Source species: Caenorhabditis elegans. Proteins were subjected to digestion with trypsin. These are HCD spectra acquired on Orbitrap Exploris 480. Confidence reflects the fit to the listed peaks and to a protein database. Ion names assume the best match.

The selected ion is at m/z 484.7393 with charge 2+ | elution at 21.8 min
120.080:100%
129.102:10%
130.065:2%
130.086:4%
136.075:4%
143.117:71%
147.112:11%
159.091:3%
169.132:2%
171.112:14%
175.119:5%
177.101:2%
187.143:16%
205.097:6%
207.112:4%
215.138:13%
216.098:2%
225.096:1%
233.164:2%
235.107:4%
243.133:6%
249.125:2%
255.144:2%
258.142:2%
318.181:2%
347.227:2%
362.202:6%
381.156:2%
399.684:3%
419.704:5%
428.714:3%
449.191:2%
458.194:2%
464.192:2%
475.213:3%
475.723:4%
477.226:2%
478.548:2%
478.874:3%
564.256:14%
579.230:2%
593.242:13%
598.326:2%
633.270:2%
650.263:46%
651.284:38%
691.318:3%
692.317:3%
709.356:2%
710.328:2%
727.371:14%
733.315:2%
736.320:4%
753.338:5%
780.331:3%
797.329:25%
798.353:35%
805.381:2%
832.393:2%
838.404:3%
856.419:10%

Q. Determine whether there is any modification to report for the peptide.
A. None.

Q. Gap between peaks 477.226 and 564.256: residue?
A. The gap is 87.030, which matches serine (S), residue mass 87.032.

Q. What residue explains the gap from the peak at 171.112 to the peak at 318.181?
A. Spacing 147.069 -> phenylalanine (F), residue mass 147.068.

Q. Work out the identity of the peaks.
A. y1 (147.11) | y3 (362.20) | y4 (477.23) | y5 (564.26) | y6 (651.28) | y7 (798.35) | y7^2+ (399.68) | b2 (171.11) | b3 (318.18) | y1-18 (129.10) | y1-17 (130.09) | y2-17 (258.14) | y6-18 (633.27) | a2 (143.12) | prec-18^2+ (475.72) | internal-FS-28 (207.11) | internal-SQ (216.10) | internal-FS (235.11) | imm F (120.08)

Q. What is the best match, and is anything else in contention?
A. GLFSSDSQK - confident

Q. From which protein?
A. RanBP2-type domain-containing protein (npp-7, P91457), residues 1000 to 1008.

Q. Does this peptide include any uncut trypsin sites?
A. None.